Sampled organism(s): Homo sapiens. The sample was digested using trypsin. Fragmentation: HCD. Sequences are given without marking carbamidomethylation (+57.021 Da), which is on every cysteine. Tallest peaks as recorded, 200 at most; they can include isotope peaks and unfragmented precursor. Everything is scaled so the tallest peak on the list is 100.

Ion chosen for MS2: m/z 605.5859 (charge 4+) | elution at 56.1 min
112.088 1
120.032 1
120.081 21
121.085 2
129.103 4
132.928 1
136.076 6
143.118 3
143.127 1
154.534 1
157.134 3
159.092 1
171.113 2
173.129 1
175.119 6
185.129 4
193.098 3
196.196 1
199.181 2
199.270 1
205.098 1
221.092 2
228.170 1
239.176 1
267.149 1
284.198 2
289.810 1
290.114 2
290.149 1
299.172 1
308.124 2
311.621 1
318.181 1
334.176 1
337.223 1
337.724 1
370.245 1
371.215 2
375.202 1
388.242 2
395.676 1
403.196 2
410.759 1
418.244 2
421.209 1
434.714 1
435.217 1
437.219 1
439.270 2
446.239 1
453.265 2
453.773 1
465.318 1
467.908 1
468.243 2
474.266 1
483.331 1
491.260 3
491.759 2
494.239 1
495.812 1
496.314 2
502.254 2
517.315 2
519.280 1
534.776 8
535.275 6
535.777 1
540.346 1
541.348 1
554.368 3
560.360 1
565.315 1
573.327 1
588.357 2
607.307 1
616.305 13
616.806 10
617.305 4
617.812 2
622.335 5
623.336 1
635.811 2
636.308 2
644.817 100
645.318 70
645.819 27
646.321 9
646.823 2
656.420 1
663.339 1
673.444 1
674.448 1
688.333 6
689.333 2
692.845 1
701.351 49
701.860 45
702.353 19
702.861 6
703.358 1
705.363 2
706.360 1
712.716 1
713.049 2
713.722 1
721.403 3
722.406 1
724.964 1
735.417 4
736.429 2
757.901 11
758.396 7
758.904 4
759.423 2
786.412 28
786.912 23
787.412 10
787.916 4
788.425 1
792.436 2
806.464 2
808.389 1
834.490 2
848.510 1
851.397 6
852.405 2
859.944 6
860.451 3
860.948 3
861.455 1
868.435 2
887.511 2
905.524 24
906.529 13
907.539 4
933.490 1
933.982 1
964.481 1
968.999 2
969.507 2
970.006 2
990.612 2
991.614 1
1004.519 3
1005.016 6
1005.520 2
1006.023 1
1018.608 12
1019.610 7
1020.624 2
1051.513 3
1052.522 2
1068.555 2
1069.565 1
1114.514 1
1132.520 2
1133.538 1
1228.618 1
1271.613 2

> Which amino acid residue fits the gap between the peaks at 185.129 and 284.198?
The observed gap, 99.069, agrees with the residue mass of valine (V), 99.068.

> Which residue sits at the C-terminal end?
Arginine, R.

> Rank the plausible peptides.
LAVKAAFFGLLGYSLYWMGRR
Certainty: 99%

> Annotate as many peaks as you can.
immonium R-NH3 (112.09) | immonium F (120.08) | immonium F+i (121.09) | immonium Y (136.08) | internal AV-CO (143.12) | a2 (157.13) | immonium W (159.09) | internal AV (171.11) | y1 (175.12) | b2 (185.13) | internal GY-CO (193.10) | internal FG (205.10) | internal GY (221.09) | internal VK (228.17) | b3 (284.20) | internal GYS-H2O (290.11) | y6³⁺ (290.15) | internal GYS (308.12) | internal FGL (318.18) | internal LGY (334.18) | internal AVKA (370.25) | y3-NH3 (371.22) | y3 (388.24) | internal KAAF (418.24) | internal LGYS (421.21) | y6²⁺ (434.71) | y6²⁺+i (435.22) | internal AAFF (437.22) | b9²⁺ (453.27) | b5-H2O (465.32) | y11³⁺ (467.91) | b5 (483.33) | y7²⁺ (491.26) | y7²⁺+i (491.76) | y4-NH3 (502.25) | y4 (519.28) | y8²⁺ (534.78) | y8²⁺+i (535.28) | y8²⁺+2i (535.78) | b6 (554.37) | y9-H2O²⁺ (607.31) | y9²⁺ (616.31) | y9²⁺+i (616.81) | y9²⁺+2i (617.31) | y9²⁺+3i (617.81) | y10-H2O²⁺ (635.81) | y10-NH3²⁺ (636.31) | y10²⁺ (644.82) | y10²⁺+i (645.32) | y10²⁺+2i (645.82) | y10²⁺+3i (646.32) | y5-NH3 (688.33) | y5-NH3+i (689.33) | y11-NH3²⁺ (692.85) | y11²⁺ (701.35) | y5 (705.36) | y5+i (706.36) | y18³⁺ (712.72) | y18³⁺+i (713.05) | y12²⁺ (757.90) | y13²⁺ (786.41) | y13²⁺+i (786.91) | y13²⁺+2i (787.41) | y13²⁺+3i (787.92) | b8 (848.51) | y6-NH3 (851.40) | y6-NH3+i (852.41) | y14²⁺ (859.94) | y14²⁺+i (860.45) | y14²⁺+2i (860.95) | y14²⁺+3i (861.46) | y6 (868.44) | b9-H2O (887.51) | b9 (905.52) | b9+i (906.53) | b9+2i (907.54) | y15²⁺ (933.49) | y7-NH3 (964.48) | y16²⁺ (969.00) | y16²⁺+i (969.51) | y16²⁺+2i (970.01) | a10 (990.61) | a10+i (991.61) | y17²⁺ (1004.52) | y17²⁺+i (1005.02) | y17²⁺+2i (1005.52) | y17²⁺+3i (1006.02) | b10 (1018.61) | b10+i (1019.61) | y8-NH3 (1051.51) | y8-NH3+i (1052.52) | y8 (1068.56) | y8+i (1069.57) | y10-NH3 (1271.61)